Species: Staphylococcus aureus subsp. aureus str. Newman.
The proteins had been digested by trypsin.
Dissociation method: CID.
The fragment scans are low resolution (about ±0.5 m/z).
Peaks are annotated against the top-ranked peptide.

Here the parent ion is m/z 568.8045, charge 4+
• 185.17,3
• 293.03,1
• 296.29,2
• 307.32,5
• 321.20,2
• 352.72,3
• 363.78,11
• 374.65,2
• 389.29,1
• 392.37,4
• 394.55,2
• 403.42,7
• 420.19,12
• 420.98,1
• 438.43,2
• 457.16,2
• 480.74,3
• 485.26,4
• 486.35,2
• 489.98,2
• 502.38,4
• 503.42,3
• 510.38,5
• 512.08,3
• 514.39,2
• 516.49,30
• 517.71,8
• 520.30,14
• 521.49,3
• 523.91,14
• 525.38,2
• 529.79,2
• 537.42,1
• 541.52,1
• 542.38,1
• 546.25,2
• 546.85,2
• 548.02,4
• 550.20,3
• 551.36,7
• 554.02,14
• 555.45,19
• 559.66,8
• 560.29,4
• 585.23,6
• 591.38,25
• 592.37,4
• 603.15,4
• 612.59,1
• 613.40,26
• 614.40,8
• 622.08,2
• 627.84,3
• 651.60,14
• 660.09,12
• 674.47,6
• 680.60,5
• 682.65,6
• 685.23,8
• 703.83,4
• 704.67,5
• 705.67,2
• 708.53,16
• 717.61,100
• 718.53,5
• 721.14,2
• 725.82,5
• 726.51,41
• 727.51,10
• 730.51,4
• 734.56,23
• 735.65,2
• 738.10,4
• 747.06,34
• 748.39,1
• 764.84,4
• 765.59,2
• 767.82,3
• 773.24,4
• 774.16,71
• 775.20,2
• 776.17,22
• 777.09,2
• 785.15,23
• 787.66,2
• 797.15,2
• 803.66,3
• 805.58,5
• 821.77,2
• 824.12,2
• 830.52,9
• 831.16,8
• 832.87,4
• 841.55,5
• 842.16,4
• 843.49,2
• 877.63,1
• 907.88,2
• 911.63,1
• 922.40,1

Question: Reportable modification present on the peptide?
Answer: None to report.

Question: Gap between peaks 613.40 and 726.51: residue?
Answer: The spacing comes out at 113.11. That corresponds to leucine or isoleucine (L/I), residue mass 113.08.

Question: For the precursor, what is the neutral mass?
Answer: 2271.189 Da. Working: subtract the proton mass 1.00728 from the m/z, then multiply by 4.

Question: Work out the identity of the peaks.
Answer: 321.20 y3; 363.78 b6^2+; 392.37 y4; 420.19 b7^2+; 485.26 b4; 516.49 y15^3+; 520.30 y5; 521.49 y5 iso1; 523.91 b14^3+; 591.38 y6; 613.40 b5; 614.40 b5 iso1; 660.09 y13^2+; 685.23 b12^2+; 708.53 b6-H2O or y14-H2O^2+; 717.61 y14^2+; 726.51 b6; 727.51 b6 iso1; 734.56 b13^2+; 774.16 y15^2+; 776.17 b14-H2O^2+; 785.15 b14^2+; 805.58 y8; 830.52 y16^2+

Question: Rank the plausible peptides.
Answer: HIYAQIIDDNKGVTLAQASSK
Confidence: 99%